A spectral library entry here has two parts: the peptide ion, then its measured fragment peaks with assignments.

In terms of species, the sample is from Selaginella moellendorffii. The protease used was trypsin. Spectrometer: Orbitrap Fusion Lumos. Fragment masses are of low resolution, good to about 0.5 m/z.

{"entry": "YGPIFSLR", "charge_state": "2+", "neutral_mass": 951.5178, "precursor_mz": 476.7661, "mz": [193.26,255.26,366.90,367.65,369.23,370.20,375.38,376.30,383.28,388.00,391.20,395.42,402.26,403.39,419.55,420.41,431.41,441.08,448.40,452.06,453.46,455.03,455.88,457.59,458.29,459.20,460.20,461.99,462.78,465.55,467.49,468.37,469.46,470.15,470.76,501.38,517.83,522.48,523.60,534.73,545.41,555.89,564.36,565.86,566.56,577.52,578.42,582.40,584.67,585.96,587.61,595.83,607.83,622.67,635.58,637.54,663.05,697.49,698.45,699.62,732.63,733.56,750.50,789.75], "y": [3,4,100,5,5,6,5,8,5,5,4,11,4,9,7,4,15,10,3,5,9,9,4,14,4,60,11,4,7,10,33,23,5,22,4,5,6,35,8,6,4,6,4,13,15,4,7,6,4,6,4,4,4,8,4,4,4,24,6,8,14,9,4,12], "label": ["a2","","y6++","","","","y3","","","","","y7++","","a4","","","b4","","","","","","","","","","","","","","parent-H2O++","","","","","","","y4","y4 isotope","","","","","","","","b5","","","","","","","","y5","","","","","","y6","","","y7"]}
Certainty: highly likely, 95%

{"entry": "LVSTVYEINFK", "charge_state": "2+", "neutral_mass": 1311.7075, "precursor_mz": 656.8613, "mz": [213.27,383.30,401.37,408.43,454.40,464.45,482.45,500.41,501.48,510.44,512.60,521.50,522.69,532.82,551.02,598.32,599.24,600.30,608.49,611.98,612.83,616.37,622.47,625.44,627.43,628.75,632.60,635.93,637.42,638.27,639.24,640.35,641.41,644.14,645.36,646.66,647.81,648.67,649.77,650.59,713.59,725.53,735.52,736.85,748.01,748.79,774.33,775.33,784.56,791.97,813.59,814.57,833.42,842.73,844.72,869.90,872.28,887.63,894.19,905.68,912.82,1013.78,1100.79,1101.85], "y": [5,8,7,10,9,9,18,27,8,6,8,8,5,8,11,5,8,10,5,7,6,7,5,5,11,11,8,6,5,10,73,13,5,19,24,17,57,25,6,8,10,5,8,6,6,7,8,7,6,6,100,51,6,8,6,5,5,7,9,5,16,12,88,31], "label": ["b2","b4-H2O","b4","y3","","","b5-H2O","b5","b5 isotope","","","y4","","","y9++","","","","","","","","","","","","y5-H2O","","","","","","","","","","parent-H2O++","","","y5","","","","","","","","","","","y6","y6 isotope","","","","","","b8-H2O","","b8","y7","y8","y9","y9 isotope"]}
Certainty: almost certain, 99%